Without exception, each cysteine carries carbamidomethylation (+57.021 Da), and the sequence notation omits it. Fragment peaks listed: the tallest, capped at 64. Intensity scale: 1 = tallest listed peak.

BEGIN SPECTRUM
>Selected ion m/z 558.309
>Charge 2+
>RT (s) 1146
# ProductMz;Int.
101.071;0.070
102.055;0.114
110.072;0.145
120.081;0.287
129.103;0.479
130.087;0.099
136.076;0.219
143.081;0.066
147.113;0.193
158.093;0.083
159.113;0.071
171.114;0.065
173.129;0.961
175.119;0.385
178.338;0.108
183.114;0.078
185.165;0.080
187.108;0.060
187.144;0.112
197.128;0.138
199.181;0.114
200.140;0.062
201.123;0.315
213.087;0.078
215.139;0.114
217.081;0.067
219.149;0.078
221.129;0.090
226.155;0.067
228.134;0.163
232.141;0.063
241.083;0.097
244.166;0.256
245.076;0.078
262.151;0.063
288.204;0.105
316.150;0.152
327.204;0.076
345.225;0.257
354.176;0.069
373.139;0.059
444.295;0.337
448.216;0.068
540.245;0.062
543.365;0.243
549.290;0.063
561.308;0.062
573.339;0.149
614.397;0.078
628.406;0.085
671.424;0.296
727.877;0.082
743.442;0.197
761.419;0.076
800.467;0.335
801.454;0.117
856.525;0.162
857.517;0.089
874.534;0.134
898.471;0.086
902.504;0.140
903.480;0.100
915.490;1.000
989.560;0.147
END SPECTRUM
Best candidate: SLDEQVVGLR
Estimated probability: 0.99
Molecular formula: C47H82N14O17
Calculated monoisotopic mass: 1114.5982 Da
Share of listed intensity explained: 52%
Bonds covered: 8 of 9
From protein: Cytochrome d ubiquinol oxidase, subunit I (VC_1844, Q9KR03)
Measured neutral mass: 1114.603 Da
Order not shown by the fragments: S1-L2
Assignments: [(175.119, "y1"), (288.204, "y2"), (345.225, "y3"), (444.295, "y4"), (543.365, "y5"), (671.424, "y6"), (800.467, "y7"), (915.490, "y8"), (201.123, "b2"), (316.150, "b3"), (158.093, "y1-NH3"), (898.471, "y8-NH3"), (183.114, "b2-H2O"), (173.129, "a2"), (171.114, "internal GL"), (200.140, "internal QV-CO"), (217.081, "internal DE-CO"), (228.134, "internal QV"), (245.076, "internal DE"), (327.204, "internal QVV"), (373.139, "internal DEQ"), (101.071, "imm Q"), (102.055, "imm E")]

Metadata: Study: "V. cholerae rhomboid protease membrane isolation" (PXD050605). The specimen is from Vibrio cholerae O1 biovar El Tor str. N16961. Sample conditions: strain: N16961; material: membrane fraction; fraction: gel band 10. The enzyme used for digestion was trypsin. Acquisition was done on Orbitrap Fusion Lumos.